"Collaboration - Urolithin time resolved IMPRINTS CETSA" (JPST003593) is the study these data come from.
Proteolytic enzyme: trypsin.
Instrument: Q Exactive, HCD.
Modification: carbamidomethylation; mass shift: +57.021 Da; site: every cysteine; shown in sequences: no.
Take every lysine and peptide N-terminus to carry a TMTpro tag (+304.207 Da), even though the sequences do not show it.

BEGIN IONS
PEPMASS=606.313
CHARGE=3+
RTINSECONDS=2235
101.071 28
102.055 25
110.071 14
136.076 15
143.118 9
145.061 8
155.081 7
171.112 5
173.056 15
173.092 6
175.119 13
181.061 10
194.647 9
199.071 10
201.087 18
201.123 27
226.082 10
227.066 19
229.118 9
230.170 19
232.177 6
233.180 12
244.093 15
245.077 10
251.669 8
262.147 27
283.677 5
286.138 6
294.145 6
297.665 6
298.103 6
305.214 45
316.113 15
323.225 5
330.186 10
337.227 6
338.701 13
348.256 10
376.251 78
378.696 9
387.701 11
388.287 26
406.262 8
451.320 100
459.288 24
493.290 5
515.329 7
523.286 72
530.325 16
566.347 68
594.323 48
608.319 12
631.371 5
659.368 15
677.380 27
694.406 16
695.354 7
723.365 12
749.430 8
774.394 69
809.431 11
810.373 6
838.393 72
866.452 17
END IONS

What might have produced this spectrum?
{"AM(+15.99)AEDLGDQDK": 0.99}

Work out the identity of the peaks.
451.320,y1
376.251,b1
838.393,b5
523.286,b2
774.394,b5-CH4SO
566.347,y2
594.323,b3
305.214,cleaved tag
101.071,immonium Q
677.380,y3-NH3
201.123,DL-CO internal
102.055,immonium E
459.288,b2-CH4SO
227.066,ED-H2O internal
201.087,AE internal
866.452,y5
694.406,y3
530.325,b3-CH4SO
316.113,AED internal
173.056,GD internal
659.368,b4-CH4SO
244.093,DQ internal
338.701,y3-H2O²⁺
723.365,b4
809.431,y4
348.256,a1
245.077,ED internal
229.118,DL internal
143.118,LG-CO internal
145.061,GD-CO internal
286.138,DLG internal
298.103,AED-H2O internal
173.092,AE-CO internal
283.677,y2²⁺
171.112,LG internal

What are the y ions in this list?
y1, y2, y3, y4 and y5.

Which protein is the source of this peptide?
RNA polymerase-associated protein RTF1 homolog (RTF1, Q92541), residues 521 to 531.

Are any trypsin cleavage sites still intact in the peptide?
None.